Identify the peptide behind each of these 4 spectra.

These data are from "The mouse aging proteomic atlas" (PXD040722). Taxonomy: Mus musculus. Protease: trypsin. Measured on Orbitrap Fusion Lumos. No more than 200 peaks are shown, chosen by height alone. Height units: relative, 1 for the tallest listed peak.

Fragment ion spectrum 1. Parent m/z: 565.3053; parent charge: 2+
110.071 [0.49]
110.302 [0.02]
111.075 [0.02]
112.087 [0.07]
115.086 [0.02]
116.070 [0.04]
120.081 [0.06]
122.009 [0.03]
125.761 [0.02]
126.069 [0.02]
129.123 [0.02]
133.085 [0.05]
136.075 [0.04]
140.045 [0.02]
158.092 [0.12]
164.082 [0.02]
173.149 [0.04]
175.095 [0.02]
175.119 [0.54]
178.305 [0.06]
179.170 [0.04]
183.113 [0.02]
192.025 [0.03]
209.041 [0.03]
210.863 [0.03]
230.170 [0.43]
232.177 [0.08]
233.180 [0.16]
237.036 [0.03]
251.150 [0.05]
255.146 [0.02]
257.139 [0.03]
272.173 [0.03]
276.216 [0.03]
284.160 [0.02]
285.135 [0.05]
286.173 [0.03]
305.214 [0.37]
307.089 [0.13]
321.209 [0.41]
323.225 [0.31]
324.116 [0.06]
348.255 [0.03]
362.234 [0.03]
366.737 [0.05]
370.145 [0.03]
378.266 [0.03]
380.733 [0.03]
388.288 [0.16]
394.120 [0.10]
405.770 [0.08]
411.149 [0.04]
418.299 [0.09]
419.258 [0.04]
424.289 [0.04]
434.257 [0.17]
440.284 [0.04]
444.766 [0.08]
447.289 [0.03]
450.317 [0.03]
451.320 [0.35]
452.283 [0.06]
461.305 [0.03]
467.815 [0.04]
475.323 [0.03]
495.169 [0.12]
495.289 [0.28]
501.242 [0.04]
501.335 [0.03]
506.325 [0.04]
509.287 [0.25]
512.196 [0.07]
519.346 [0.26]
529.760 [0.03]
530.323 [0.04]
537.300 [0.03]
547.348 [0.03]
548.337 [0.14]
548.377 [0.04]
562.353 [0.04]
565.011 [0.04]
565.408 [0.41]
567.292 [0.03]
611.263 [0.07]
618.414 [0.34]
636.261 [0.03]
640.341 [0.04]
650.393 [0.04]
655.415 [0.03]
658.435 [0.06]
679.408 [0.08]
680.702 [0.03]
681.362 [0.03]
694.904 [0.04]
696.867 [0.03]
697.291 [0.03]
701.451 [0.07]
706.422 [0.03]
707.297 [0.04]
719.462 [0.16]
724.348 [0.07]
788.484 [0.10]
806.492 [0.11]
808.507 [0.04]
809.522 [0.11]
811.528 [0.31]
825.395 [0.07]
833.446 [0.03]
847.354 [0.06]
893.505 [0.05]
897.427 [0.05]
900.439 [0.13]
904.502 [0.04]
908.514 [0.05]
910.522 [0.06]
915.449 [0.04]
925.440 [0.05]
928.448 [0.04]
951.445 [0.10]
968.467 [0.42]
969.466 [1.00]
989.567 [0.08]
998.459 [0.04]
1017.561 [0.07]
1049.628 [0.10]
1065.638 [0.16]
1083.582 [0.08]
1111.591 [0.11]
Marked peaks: 112.087 (imm. R-NH3), 158.092 (y1-NH3), 175.119 (y1), 305.214 (intact tag), 307.089 (y2-NH3), 324.116 (y2), 378.266 (a1), 394.120 (y3-NH3), 411.149 (y3), 495.169 (y4-NH3), 501.335 (b2-H2O), 512.196 (y4), 519.346 (b2), 611.263 (y5), 618.414 (b3), 701.451 (b4-H2O), 719.462 (b4), 724.348 (y6), 788.484 (b5-H2O), 806.492 (b5)
What it could be:
- [+304.2071]-TLVTSC[+45.9877]R (confidence 0.90)
Protein's organism: Mus musculus; Measured neutral mass: 1128.596 Da

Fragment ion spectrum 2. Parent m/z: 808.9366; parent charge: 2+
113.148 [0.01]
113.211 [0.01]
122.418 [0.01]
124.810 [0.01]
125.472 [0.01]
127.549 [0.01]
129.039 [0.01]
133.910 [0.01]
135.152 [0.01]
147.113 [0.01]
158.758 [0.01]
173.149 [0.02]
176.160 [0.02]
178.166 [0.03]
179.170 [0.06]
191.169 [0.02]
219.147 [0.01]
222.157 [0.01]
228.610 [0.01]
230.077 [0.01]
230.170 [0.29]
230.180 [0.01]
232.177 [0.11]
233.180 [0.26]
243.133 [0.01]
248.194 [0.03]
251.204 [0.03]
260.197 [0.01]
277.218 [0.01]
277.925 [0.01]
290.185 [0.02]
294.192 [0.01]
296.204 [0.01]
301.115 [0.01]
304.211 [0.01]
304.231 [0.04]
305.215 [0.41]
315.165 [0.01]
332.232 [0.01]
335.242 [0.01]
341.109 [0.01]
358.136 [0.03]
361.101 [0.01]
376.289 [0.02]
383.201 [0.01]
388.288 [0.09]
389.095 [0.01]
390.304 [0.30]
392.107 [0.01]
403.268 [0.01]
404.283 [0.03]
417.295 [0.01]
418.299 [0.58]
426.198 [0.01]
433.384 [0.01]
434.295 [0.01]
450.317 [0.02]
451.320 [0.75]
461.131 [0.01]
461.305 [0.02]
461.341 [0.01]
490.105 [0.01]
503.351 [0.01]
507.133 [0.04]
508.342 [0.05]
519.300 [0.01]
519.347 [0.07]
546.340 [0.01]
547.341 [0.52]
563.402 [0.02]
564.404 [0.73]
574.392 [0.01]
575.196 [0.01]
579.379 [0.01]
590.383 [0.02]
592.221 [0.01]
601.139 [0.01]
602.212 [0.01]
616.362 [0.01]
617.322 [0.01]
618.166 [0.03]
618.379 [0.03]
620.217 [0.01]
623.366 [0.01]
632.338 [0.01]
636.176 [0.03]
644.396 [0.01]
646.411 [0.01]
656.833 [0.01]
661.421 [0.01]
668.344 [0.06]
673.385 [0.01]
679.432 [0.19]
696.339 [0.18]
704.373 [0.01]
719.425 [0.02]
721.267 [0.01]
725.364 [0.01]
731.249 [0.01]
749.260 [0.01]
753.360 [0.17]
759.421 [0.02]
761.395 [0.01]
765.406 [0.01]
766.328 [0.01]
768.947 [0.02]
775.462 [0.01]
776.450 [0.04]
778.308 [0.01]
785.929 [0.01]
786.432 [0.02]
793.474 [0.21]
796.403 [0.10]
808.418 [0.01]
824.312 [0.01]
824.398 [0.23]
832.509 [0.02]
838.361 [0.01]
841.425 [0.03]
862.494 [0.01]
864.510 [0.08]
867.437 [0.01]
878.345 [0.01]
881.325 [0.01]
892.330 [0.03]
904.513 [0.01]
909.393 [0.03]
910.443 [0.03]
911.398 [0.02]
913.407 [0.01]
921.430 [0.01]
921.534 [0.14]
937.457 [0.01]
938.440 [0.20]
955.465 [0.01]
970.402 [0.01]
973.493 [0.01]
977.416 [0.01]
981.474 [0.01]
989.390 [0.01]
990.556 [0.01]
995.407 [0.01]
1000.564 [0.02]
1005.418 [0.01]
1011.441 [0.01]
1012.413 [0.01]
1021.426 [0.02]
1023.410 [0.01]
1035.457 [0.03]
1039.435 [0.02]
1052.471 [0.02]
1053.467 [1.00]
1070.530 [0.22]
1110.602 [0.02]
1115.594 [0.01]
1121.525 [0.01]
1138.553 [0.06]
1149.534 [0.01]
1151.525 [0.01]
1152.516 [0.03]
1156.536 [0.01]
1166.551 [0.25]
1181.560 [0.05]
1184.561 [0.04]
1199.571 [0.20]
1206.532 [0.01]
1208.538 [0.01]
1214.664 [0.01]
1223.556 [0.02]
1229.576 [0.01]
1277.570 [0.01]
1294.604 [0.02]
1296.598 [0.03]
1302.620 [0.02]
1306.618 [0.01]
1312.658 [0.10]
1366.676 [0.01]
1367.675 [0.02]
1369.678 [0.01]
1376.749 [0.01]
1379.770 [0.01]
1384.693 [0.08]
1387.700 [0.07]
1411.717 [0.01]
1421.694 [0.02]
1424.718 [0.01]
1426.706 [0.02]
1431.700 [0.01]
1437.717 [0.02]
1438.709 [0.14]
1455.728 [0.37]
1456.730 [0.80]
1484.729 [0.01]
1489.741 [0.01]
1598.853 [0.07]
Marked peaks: 135.152 (tag reporter), 230.077 (int(ND)), 301.115 (int(AND)), 305.215 (intact tag), 358.136 (int(GAND)), 390.304 (a1), 392.107 (int(C[+45.9877]GAN)), 418.299 (b1), 434.295 (y1-NH3), 451.320 (y1), 519.347 (a2), 547.341 (b2), 564.404 (y2), 661.421 (y3-H2O), 668.344 (a3), 679.432 (y3), 696.339 (b3), 725.364 (a4), 753.360 (b4), 775.462 (y4-H2O), 776.450 (y4-NH3), 793.474 (y4), 796.403 (a5), 824.398 (b5), 864.510 (y5), 904.513 (y6-NH3), 910.443 (a6), 921.534 (y6), 938.440 (b6), 1035.457 (b7-H2O), 1053.467 (b7), 1070.530 (y7), 1138.553 (a8), 1149.534 (b8-NH3), 1166.551 (b8), 1181.560 (y8-H2O), 1199.571 (y8)
What it could be:
- [+304.2071]-LEC[+45.9877]GANDIK[+304.2071] (confidence 0.90)
Protein's organism: Mus musculus; Measured neutral mass: 1615.859 Da

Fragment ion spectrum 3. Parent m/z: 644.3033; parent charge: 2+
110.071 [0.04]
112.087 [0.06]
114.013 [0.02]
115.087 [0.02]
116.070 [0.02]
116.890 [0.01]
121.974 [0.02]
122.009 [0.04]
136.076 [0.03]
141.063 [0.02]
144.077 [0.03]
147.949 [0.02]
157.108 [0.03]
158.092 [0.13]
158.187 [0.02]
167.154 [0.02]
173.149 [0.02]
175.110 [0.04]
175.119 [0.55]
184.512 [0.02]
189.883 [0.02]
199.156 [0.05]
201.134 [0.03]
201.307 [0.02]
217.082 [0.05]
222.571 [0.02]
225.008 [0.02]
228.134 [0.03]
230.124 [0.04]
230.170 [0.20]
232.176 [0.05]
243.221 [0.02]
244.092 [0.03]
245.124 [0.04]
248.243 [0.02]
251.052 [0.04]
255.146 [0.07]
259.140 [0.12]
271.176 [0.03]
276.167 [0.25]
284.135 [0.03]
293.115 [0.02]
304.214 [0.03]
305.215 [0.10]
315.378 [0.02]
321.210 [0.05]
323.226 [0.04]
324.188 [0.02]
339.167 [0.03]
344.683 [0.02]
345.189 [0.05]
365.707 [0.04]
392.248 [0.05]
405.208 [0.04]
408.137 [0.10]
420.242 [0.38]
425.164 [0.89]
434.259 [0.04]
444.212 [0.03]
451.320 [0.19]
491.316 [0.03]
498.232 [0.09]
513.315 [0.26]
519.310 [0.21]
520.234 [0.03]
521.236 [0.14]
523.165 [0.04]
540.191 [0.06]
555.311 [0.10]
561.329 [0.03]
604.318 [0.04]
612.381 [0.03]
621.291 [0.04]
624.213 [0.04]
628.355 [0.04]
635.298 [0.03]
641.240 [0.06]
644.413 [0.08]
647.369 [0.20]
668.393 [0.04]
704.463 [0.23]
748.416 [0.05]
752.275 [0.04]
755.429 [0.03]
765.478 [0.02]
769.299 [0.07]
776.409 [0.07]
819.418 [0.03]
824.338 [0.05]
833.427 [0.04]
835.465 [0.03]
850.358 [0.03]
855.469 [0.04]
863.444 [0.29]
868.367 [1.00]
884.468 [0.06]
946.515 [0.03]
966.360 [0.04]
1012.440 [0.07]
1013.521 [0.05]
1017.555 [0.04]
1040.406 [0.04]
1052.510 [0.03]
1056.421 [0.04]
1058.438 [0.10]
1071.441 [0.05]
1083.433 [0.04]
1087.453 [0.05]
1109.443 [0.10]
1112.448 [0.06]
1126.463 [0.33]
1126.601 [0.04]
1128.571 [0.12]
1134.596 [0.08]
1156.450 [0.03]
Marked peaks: 112.087 (imm. R-NH3), 157.108 (y1-H2O), 158.092 (y1-NH3), 175.119 (y1), 217.082 (int(TD)), 228.134 (int(VQ)), 251.052 (int(C[+45.9877]T)), 259.140 (y2-NH3), 276.167 (y2), 305.215 (intact tag), 392.248 (a1), 408.137 (y3-NH3), 420.242 (b1), 425.164 (y3), 444.212 (int(VQTD)), 491.316 (a2), 519.310 (b2), 523.165 (y4-NH3), 540.191 (y4), 624.213 (y5-NH3), 635.298 (parent-H2O++), 641.240 (y5), 647.369 (b3), 748.416 (b4), 752.275 (y6-NH3), 769.299 (y6), 850.358 (y7-H2O), 863.444 (b5), 868.367 (y7), 1012.440 (b6)
What it could be:
- [+304.2071]-DVQTDC[+45.9877]TR (confidence 0.90)
Protein's organism: Mus musculus; Measured neutral mass: 1286.592 Da

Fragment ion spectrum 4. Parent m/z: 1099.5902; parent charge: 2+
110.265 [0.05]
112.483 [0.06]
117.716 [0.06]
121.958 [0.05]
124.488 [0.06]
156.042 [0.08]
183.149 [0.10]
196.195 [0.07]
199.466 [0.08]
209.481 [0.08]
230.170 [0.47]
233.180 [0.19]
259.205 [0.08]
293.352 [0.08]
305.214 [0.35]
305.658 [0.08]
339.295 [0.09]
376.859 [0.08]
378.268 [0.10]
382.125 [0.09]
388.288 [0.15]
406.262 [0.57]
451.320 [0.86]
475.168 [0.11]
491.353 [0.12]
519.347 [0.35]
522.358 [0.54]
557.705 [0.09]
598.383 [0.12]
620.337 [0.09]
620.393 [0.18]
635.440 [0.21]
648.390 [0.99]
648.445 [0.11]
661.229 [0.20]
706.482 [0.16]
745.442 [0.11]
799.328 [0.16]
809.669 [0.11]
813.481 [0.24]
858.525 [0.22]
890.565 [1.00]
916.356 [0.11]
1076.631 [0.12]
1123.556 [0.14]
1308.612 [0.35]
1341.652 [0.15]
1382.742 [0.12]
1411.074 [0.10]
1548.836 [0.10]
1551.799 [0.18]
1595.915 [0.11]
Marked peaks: 305.214 (intact tag), 378.268 (a1), 406.262 (b1), 451.320 (y1), 475.168 (int(PIC[+45.9877]D)), 491.353 (a2), 519.347 (b2), 522.358 (y2), 620.393 (a3), 635.440 (y3), 648.390 (b3), 661.229 (int(PIC[+45.9877]DAD)), 706.482 (y4), 745.442 (b4), 858.525 (b5), 890.565 (y6), 1076.631 (y8), 1308.612 (b9)
What it could be:
- [+304.2071]-TLEPIC[+45.9877]DADPSALAK[+304.2071] (confidence 0.90)
Protein's organism: Mus musculus; Measured neutral mass: 2197.166 Da